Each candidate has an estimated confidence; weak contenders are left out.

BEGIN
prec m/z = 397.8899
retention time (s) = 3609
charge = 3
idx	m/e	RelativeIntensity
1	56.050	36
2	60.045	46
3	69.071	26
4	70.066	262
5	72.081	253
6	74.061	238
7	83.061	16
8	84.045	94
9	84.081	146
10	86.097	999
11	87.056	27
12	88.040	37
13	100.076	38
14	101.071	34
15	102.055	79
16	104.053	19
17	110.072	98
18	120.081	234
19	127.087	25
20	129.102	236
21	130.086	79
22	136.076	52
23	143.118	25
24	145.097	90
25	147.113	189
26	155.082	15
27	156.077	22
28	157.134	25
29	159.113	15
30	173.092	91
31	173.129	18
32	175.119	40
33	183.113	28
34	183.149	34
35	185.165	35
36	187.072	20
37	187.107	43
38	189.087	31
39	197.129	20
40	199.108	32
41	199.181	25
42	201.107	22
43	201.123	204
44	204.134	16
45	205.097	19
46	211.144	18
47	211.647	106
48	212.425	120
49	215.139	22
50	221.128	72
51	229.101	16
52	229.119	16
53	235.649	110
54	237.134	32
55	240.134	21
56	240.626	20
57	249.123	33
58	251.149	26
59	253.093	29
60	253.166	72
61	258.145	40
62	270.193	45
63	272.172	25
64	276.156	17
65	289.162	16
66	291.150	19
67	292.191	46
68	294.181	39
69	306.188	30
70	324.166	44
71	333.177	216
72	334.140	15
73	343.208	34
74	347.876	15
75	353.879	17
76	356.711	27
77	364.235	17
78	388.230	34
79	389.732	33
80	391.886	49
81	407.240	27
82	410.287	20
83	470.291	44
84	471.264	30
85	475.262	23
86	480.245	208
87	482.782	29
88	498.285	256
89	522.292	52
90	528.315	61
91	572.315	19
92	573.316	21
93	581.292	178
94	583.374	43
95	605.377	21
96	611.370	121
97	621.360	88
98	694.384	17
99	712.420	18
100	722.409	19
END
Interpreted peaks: 147.113 y1 +K | 74.061 y1(2+) | 276.156 y2 +E | 333.177 y3 +G | 480.245 y4 +F | 240.626 y4(2+) | 581.292 y5 +T | 291.150 y5(2+) | 694.384 y6 +L | 270.193 b2 +LR | 498.285 b4 +PM | 611.370 b5 +L | 306.188 b5(2+) | 712.420 b6 +T | 356.711 b6(2+) | 129.102 y1-H2O | 130.086 y1-NH3 | 258.145 y2-H2O | 253.166 b2-NH3 | 127.087 b2-NH3(2+) | 175.119 b3-H2O(2+) | 470.291 a4 | 583.374 a5 | 391.886 prec-H2O(3+) | 187.072 int. GE | 197.129 int. LT-H2O | 201.107 int. PM-CO | 205.097 int. FG | 215.139 int. LT | 221.128 int. TF-CO | 229.101 int. PM | 249.123 int. TF | 334.140 int. FGE | 70.066 immonium P | 84.045 immonium E-H2O | 84.081 immonium K-NH3 | 86.097 immonium L/I | 102.055 immonium E | 104.053 immonium M | 120.081 immonium F
Possible sequences: {"LRPMLTFGEK": "firm"}
Modified residues: none | Elemental formula: C54H90N14O14S | Theoretical neutral mass: 1190.6482 Da | Precursor error: -0.2 ppm | Bonds covered: 7 of 9 | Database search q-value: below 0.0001 | Protein match: 4-aminobutyrate aminotransferase (CNAG_02366, J9VMK2) | Position in protein: 476-485 | Protein's organism: Cryptococcus neoformans

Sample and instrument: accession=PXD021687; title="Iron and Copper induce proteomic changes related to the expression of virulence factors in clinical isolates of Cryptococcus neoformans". Species of origin: Cryptococcus neoformans VNI. The study asks how combined iron and copper exposure changes the cytoplasmic proteome of two clinical isolates of Cryptococcus neoformans var. grubii VNI with high and low pathogenicity. Each isolate was grown in minimal medium with or without 50 µM iron plus 500 µM copper, in four biological replicates, and the conditions were compared by label-free quantitative proteomics. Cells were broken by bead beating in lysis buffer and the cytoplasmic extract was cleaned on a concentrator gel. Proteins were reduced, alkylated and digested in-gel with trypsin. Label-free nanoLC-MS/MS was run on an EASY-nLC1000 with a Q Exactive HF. Experimental condition: strain: clinical isolate 2807 (VNI); material: cytoplasmic protein extract of yeast cells; medium: minimal medium. Proteins were proteolysed with trypsin. The mass spectrometer was Q Exactive HF.